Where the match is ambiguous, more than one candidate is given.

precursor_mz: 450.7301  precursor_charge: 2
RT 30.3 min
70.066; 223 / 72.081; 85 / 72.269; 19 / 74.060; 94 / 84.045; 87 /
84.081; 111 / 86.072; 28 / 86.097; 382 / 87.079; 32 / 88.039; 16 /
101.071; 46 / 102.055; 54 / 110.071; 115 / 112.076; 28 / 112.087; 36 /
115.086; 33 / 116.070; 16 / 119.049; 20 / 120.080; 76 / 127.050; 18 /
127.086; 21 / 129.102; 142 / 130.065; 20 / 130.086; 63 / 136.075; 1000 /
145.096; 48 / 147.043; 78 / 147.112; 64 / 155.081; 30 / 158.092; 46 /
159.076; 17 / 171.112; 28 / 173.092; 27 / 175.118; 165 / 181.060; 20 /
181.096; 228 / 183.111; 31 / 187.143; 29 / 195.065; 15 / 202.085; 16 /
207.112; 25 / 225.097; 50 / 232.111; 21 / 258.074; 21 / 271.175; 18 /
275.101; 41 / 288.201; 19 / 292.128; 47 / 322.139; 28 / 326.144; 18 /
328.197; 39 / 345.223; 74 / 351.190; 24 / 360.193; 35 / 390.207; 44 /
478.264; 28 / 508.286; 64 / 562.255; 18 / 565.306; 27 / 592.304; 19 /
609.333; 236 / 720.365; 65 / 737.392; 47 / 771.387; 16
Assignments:
175.12: y1 +R
288.20: y2 +L
345.22: y3 +G
508.29: y4 +Y
609.33: y5 +T
737.39: y6 +Q
292.13: b2 +YQ
158.09: y1-NH3
271.18: y2-NH3
328.20: y3-NH3
592.30: y5-NH3
720.37: y6-NH3
360.19: y6-H2O(2+)
275.10: b2-NH3
171.11: internal GL
322.14: internal TYG
74.06: Imm-T
84.05: Imm-Q-NH3
86.10: Imm-L/I
101.07: Imm-Q
112.09: Imm-R-NH3
136.08: Imm-Y
Sequence: YQTYGLR, near certain
Mods: none
Formula: C41H61N11O12
Calculated mass: 899.4501 Da
Precursor mass error: -5.0 ppm
Explained intensity: 57%
Bonds covered: 6 of 6
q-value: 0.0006
Organism: Nitrospira moscoviensis
Observed mass: 899.446 Da

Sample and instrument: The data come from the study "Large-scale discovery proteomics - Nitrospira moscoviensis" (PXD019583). The sample was sourced from Nitrospira moscoviensis. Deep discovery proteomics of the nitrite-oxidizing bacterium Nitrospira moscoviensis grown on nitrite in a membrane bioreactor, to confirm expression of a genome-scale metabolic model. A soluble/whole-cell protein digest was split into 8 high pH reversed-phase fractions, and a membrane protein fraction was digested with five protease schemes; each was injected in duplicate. The sample: run type: fraction series; strain: M-1; genome: NZ_CP011801.1; material: cells; medium: NOB mineral salts medium with nitrite; setting: membrane bioreactor, steady state; extract: soluble protein fraction, high pH reversed-phase fractionated; fraction: high pH fraction 3. The protease used was trypsin. The mass spectrometer used for acquisition was Q Exactive.